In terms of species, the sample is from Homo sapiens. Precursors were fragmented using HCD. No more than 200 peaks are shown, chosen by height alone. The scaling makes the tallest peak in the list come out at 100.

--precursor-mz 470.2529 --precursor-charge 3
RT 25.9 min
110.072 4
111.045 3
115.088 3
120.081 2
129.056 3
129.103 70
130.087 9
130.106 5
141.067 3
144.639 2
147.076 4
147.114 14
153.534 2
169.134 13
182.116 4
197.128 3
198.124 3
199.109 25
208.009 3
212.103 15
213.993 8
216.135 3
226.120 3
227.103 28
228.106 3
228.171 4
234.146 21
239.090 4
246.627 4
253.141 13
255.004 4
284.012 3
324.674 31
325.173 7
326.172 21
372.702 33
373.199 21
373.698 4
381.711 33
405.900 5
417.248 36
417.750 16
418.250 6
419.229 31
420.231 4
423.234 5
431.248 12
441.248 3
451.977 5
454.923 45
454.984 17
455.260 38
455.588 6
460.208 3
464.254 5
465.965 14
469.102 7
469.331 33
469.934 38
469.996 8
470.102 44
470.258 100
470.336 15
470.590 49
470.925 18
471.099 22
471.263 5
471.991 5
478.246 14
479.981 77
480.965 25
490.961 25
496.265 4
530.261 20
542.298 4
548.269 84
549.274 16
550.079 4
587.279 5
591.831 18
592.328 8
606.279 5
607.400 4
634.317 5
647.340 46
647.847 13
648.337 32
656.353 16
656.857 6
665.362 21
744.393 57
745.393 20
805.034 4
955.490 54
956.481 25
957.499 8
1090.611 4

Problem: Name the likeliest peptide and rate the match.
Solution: PEVKPNPVEGGASK - 99%

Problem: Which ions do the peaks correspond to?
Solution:
- 129.10: y(1)-H2O
- 130.09: y(1)-NH3
- 130.11: y(1)-H2O+i
- 147.11: y(1)
- 169.13: int. PV-CO
- 197.13: int. PV
- 199.11: a(2)
- 212.10: int. PN
- 216.14: y(2)-H2O
- 227.10: b(2)
- 228.11: b(2)+i
- 228.17: int. VK
- 234.15: y(2)
- 324.67: b(6)-NH3^2
- 325.17: b(6)-NH3^2+i
- 326.17: b(3)
- 372.70: y(8)^2
- 373.20: y(8)^2+i
- 373.70: y(8)^2+2i
- 381.71: b(7)^2
- 419.23: y(5)
- 420.23: y(5)+i
- 431.25: b(8)^2
- 464.25: parent-H2O^3
- 470.26: parent^3
- 470.59: parent^3+i
- 470.93: parent^3+2i
- 471.26: parent^3+3i
- 478.25: y(10)^2
- 530.26: y(6)-H2O
- 542.30: y(11)^2
- 548.27: y(6)
- 549.27: y(6)+i
- 591.83: y(12)^2
- 592.33: y(12)^2+i
- 647.34: y(7)
- 656.35: y(13)^2
- 656.86: y(13)^2+i
- 665.36: b(6)
- 744.39: y(8)
- 745.39: y(8)+i
- 955.49: y(10)

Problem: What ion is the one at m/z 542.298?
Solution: m/z 542.298 represents y(11)^2, namely the last 11 residues (KPNPVEGGASK), charge 2+.

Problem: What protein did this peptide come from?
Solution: Glutamate--cysteine ligase catalytic subunit (GCLC, P48506), residues 158 to 171.

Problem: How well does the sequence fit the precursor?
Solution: Calculated m/z 470.2525 implies an error of +0.8 ppm.